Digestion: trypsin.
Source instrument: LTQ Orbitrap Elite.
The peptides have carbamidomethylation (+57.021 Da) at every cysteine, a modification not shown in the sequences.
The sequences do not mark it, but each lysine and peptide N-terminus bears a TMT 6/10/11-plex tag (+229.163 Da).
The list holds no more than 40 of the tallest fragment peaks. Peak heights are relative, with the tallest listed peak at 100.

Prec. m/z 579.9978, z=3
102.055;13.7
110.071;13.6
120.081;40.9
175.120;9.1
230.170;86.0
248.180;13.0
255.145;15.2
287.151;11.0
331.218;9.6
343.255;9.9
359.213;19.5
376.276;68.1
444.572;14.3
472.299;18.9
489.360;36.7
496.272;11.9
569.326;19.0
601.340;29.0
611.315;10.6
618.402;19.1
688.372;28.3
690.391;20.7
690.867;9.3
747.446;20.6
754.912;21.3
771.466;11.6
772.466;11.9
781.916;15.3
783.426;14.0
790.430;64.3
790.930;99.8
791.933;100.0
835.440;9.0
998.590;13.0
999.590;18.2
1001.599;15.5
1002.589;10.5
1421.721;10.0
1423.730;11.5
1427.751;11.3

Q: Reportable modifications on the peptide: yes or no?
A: The answer is no.

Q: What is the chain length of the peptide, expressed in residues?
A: The peptide has 10 residues.

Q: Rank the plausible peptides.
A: ELESFREELK, 99%

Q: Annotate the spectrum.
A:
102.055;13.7 [imm(E)]
110.071;13.6 [n/a]
120.081;40.9 [imm(F)]
175.120;9.1 [n/a]
230.170;86.0 [cleaved tag]
248.180;13.0 [n/a]
255.145;15.2 [n/a]
287.151;11.0 [n/a]
331.218;9.6 [a1]
343.255;9.9 [n/a]
359.213;19.5 [b1]
376.276;68.1 [y1]
444.572;14.3 [n/a]
472.299;18.9 [b2]
489.360;36.7 [y2]
496.272;11.9 [b6^2]
569.326;19.0 [y7^2]
601.340;29.0 [b3]
611.315;10.6 [n/a]
618.402;19.1 [y3]
688.372;28.3 [b4]
690.391;20.7 [y9^2]
690.867;9.3 [n/a]
747.446;20.6 [y4]
754.912;21.3 [n/a]
771.466;11.6 [n/a]
772.466;11.9 [n/a]
781.916;15.3 [n/a]
783.426;14.0 [n/a]
790.430;64.3 [n/a]
790.930;99.8 [n/a]
791.933;100.0 [n/a]
835.440;9.0 [b5]
998.590;13.0 [n/a]
999.590;18.2 [n/a]
1001.599;15.5 [n/a]
1002.589;10.5 [n/a]
1421.721;10.0 [n/a]
1423.730;11.5 [n/a]
1427.751;11.3 [n/a]

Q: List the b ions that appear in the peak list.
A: b1, b2, b3, b4, b5 and b6.